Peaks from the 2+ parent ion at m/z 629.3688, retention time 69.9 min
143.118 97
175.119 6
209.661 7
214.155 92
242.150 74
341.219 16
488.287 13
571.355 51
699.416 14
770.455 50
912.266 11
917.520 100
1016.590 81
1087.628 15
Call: (+57.02)-LAVFAQPIVSR
ID confidence: 0.90
Modified residues: carbamidomethylation on the N-terminus | Monoisotopic mass: 1256.7241 Da | Mass error: -0.8 ppm | Intensity explained: 97% | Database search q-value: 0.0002 | Order not fixed by the main ion series: P7-S10
Fragment assignments:
ion	m/z
y8	917.52
a1	143.12
a2	214.16
y9	1016.59
b2	242.15
y5	571.36
y7	770.46
b3	341.22
y10	1087.63
y6	699.42
b4	488.29
y1	175.12

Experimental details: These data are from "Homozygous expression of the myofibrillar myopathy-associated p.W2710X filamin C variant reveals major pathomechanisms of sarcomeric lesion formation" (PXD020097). The sample was sourced from Mus musculus. Proteolytic enzyme: trypsin. Recorded on Q Exactive.